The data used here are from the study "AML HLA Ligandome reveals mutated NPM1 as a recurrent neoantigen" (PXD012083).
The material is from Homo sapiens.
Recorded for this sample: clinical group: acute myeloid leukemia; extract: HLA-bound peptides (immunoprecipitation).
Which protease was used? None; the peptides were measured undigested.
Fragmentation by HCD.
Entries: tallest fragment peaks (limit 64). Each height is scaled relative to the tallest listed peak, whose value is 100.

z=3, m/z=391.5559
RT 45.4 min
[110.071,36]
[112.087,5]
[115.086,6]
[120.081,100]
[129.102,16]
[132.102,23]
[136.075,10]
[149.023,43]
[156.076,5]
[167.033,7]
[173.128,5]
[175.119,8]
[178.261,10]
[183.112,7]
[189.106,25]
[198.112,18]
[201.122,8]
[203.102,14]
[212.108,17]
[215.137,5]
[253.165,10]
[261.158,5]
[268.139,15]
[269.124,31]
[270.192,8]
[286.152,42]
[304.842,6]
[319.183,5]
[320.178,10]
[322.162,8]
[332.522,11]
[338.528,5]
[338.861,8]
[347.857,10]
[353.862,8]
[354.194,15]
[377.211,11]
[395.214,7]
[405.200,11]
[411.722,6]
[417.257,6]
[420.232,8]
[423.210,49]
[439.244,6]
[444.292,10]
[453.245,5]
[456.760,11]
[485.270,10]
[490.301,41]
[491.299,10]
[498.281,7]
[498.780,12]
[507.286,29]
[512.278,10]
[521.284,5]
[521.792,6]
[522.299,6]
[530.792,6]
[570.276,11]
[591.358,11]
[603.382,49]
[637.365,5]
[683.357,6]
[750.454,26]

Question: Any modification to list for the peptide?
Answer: No reportable modification.

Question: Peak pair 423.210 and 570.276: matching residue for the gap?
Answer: The gap equals 147.066 and corresponds to phenylalanine (F), which has a residue mass of 147.068.

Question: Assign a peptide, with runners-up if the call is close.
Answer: ERHFLRTTL [high]

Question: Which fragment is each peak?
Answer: 132.102 is y1, 490.301 is y4, 603.382 is y5, 750.454 is y6, 522.299 is y8 2+, 286.152 is b2, 423.210 is b3, 212.108 is b3 2+, 570.276 is b4, 683.357 is b5, 420.232 is b6 2+, 521.284 is b8 2+, 215.137 is y2-H2O, 268.139 is b2-H2O, 269.124 is b2-NH3, 405.200 is b3-H2O, 203.102 is b3-H2O 2+, 411.722 is b6-NH3 2+, 512.278 is b8-H2O 2+, 395.214 is a3, 261.158 is int(FL), 270.192 is int(LR), 110.071 is imm(H), 112.087 is imm(R-NH3), 120.081 is imm(F)

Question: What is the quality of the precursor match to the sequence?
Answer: The mass error is -0.3 ppm, as the calculated m/z is 391.5560.